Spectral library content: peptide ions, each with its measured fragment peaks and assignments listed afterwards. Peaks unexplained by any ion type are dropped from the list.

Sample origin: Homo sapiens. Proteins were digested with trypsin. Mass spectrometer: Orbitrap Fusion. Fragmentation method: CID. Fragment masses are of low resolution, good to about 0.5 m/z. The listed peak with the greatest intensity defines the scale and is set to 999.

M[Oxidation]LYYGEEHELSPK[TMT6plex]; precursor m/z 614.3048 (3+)
233.13	109	a2
237.12	80	y2^2
261.02	113	b2
376.22	146	y1
424.16	225	b3
473.26	477	y2
474.21	43	y2 iso1
560.35	245	y3
584.86	157	b9^2
599.56	78	y8^2
608.43	193	p-18^3
627.79	495	y9^2
641.44	231	b10^2
673.38	61	y4
675.88	110	b11-18^2
684.97	400	b11^2
709.41	657	y10^2
791.06	999	y11^2
847.50	69	y12^2
Posterior probability: 0.99

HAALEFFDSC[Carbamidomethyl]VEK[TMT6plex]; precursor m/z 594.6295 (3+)
302.56	52	y3^2
376.13	401	y1
426.13	65	y5^2
487.25	58	y2-18
505.22	689	y2
506.21	77	y2 iso1
580.86	148	b10-18^2
586.25	226	y3-18
588.51	143	p-18^3
604.28	196	y3
630.42	167	b11-18^2
639.32	999	b11^2
669.24	64	b6
703.79	436	b12^2
816.35	82	b7
931.39	100	b8
1178.43	67	b10
Posterior probability: 0.99

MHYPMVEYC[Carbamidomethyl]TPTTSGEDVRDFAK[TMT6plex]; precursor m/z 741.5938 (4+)
482.89	173	y6^2
526.27	54	b8^2
551.33	418	y13^3
585.13	221	y14^3
606.40	116	b9^2
633.47	158	y9^2
656.64	170	b10^2
692.88	137	y16^3
727.39	95	y11^2
777.86	62	y12^2
817.48	62	y13-18^2
826.58	999	y13^2
877.11	271	y14^2
888.29	79	b7
957.15	117	y15^2
1000.70	62	b17^2
1038.64	48	y16^2
1051.40	48	b8
1312.45	101	b10
1313.39	50	b10 iso1
Posterior probability: 0.99